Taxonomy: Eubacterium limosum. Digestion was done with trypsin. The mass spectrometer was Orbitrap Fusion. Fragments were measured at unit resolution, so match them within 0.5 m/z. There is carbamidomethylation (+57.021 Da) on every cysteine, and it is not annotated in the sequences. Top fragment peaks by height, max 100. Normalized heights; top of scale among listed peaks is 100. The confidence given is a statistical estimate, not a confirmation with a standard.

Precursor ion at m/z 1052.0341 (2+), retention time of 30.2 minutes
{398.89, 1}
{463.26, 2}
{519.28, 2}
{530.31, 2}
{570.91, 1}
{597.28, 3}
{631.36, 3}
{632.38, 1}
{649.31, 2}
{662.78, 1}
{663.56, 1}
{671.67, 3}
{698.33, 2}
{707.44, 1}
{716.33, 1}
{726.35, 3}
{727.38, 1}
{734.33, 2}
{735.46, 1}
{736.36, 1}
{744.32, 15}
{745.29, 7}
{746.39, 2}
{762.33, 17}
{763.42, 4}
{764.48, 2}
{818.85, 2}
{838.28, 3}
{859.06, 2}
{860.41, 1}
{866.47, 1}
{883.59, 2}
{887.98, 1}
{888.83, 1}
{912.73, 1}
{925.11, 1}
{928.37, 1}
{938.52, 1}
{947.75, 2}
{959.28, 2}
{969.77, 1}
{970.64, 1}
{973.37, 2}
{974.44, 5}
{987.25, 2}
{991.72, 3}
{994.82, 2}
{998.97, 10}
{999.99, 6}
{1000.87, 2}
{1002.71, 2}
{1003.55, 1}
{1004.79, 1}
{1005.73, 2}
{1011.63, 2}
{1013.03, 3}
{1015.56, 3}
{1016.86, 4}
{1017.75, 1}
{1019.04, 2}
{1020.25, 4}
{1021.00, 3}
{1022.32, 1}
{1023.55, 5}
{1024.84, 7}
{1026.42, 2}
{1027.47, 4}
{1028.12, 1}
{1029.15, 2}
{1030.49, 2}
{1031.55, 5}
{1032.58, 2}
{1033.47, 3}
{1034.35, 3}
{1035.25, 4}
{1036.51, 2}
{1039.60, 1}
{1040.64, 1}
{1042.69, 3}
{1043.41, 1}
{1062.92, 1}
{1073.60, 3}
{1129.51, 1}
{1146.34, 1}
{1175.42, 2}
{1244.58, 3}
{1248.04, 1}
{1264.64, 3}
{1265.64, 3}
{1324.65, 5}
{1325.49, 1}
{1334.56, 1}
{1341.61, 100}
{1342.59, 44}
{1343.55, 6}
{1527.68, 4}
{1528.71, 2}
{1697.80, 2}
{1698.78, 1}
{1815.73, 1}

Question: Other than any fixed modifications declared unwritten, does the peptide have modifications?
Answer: Yes, it has oxidation on M5.

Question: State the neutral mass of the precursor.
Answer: In daltons, 2102.054, from (m/z − 1.00728) × 2.

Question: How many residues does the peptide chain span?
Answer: 19 amino acid residues.

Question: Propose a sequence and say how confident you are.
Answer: {"ITDVM[+15.9949]SVPGNVNNNLLCVK": "almost certain, 99%"}

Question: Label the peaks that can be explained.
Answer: 1341.61 -> y12+, 1342.59 -> y12+ M+1, 762.33 -> b7+, 744.32 -> b7-H2O+, 1324.65 -> y12-NH3+, 974.44 -> y8+, 1527.68 -> y14+, 763.42 -> b7+ M+1, 1244.58 -> y11+, 1073.60 -> y9+, 1528.71 -> y14+ M+1, 1325.49 -> y12-NH3+ M+1

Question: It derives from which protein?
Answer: Formate dehydrogenase subunit alpha (fdhF, A0ABT5UUH0), residues 245 to 263; it is shared, with other genes numbering 2.